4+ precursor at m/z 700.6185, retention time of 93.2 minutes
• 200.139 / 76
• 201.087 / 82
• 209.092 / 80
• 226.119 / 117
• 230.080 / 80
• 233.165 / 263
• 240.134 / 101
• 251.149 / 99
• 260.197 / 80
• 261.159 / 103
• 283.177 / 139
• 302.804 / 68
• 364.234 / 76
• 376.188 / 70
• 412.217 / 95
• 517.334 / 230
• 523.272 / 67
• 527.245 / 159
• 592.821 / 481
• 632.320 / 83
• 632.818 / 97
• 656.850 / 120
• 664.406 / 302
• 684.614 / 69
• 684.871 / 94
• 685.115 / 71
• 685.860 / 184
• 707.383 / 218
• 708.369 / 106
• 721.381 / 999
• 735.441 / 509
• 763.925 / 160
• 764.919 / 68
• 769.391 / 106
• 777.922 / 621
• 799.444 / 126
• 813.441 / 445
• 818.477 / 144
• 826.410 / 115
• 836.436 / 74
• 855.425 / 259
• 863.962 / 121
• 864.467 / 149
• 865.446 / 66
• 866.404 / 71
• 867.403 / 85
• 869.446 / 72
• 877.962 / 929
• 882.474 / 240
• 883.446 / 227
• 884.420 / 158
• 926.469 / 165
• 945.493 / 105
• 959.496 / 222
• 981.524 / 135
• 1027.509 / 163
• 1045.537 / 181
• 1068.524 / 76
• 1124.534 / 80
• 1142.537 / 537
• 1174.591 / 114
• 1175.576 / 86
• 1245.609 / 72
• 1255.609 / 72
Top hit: RELVTNRTVDWALAEYM[Oxidation]AFGSLLK (90%)
Modifications: oxidation on M17
Chemical formula: C126H199N33O37S
Theoretical neutral mass: 2798.4425 Da
Intensity explained: 54%
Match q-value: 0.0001
Organism: Mus musculus
Order not fixed by the main ion series: R1-D10, G20-L22, L23-K24
Annotated peaks: 721.381: b12++, 877.962: b15++, 777.922: b13++, 735.441: y7+, 592.821: b10++, 813.441: b14++, 664.406: y6+, 882.474: y8+, 517.334: y5+, 959.496: b16++, 685.860: b11++, 1045.537: y9+, 864.467: y8-H2O+, 818.477: y8-CH4SO+, 201.087: int(AE), 260.197: y2+, 1068.524: b18++, 1245.609: y11+, 869.446: b15-NH3++, 684.614: parent-CH4SO++++, 523.272: y9++, 865.446: y8-NH3+

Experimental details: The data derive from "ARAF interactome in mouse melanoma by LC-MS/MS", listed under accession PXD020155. Material from Mus musculus was analysed. enzyme=trypsin. MS2 spectra: HCD, acquired on Q Exactive HF-X.